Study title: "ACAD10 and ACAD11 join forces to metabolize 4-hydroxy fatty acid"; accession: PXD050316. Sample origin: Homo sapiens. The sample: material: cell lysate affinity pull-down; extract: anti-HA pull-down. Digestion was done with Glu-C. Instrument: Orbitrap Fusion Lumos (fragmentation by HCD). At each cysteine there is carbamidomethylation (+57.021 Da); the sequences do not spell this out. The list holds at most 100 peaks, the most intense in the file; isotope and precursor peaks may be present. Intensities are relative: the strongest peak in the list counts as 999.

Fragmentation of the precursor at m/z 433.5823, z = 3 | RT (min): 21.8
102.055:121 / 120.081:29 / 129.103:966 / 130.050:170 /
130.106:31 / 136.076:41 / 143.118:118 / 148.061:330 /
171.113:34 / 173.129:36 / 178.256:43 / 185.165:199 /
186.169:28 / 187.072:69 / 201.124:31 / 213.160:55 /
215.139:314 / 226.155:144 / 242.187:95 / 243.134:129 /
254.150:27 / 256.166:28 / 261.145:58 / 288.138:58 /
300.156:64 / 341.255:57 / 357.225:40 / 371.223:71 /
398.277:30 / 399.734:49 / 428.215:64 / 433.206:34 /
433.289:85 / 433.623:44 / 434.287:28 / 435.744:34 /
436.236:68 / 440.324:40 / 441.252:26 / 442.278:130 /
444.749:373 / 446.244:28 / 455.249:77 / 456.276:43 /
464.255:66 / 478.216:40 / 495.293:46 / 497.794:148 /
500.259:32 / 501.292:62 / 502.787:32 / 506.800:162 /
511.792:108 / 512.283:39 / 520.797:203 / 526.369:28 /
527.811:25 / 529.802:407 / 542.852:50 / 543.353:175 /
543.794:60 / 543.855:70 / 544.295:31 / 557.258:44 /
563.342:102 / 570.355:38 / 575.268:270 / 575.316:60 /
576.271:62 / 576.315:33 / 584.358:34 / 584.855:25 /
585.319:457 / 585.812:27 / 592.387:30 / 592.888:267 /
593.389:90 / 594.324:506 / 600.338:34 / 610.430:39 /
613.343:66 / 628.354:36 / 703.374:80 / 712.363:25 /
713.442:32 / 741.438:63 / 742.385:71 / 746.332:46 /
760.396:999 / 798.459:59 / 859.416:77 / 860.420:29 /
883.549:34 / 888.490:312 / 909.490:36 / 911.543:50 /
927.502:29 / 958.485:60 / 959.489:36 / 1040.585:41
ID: VLKVLGNPKSDE
Match probability: 0.99
Chemical formula: C57H99N15O19; Cleavages seen: 9 of 11; Order not shown by the fragments: K9-D11
Annotated peaks:
  148.061 y1+
  575.268 y5+
  185.165 a2+
  130.050 y1-H2O+
  102.055 imm E
  859.416 y8+
  576.271 y5+ iso1
  543.794 y10++
  958.485 y9+
  288.138 y5++
  341.255 b3+
  213.160 b2+
  746.332 y7+
  557.258 y5-H2O+
  478.216 y4+
  440.324 b4+
  610.430 b6+
  959.489 y9+ iso1
  600.338 y11++
  544.295 y10++ iso1
  860.420 y8+ iso1
  186.169 a2+ iso1